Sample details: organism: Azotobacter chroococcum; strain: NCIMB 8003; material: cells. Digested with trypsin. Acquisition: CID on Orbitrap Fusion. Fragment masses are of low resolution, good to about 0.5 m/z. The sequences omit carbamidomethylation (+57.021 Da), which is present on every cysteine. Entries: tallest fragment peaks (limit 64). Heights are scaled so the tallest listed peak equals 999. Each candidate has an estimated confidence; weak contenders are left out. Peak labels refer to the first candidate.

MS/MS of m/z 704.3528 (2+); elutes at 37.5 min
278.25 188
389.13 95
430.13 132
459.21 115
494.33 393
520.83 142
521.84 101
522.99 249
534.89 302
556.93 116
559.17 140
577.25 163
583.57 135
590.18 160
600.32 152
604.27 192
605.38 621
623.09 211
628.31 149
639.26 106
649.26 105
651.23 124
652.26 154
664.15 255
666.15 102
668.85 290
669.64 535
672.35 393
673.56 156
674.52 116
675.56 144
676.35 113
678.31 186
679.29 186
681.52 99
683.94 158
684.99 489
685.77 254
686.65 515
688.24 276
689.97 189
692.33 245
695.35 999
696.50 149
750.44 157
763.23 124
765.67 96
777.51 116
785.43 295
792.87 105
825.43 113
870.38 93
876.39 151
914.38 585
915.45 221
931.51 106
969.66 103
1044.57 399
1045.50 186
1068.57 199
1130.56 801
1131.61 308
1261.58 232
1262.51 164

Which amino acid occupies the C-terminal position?
Lysine, written K.

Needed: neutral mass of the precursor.
The m/z less the proton mass (1.00728), all multiplied by 2, is 1406.691 Da.

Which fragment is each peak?
278.25 is y2, 430.13 is b4, 494.33 is y4, 559.17 is b5, 668.85 is y11++, 672.35 is b6, 695.35 is precursor-H2O++, 785.43 is b7, 914.38 is b8, 915.45 is b8 M+1, 1130.56 is b10, 1131.61 is b10 M+1, 1261.58 is b11, 1262.51 is b11 M+1

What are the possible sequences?
ASRDELLESEMK (prob. 0.99)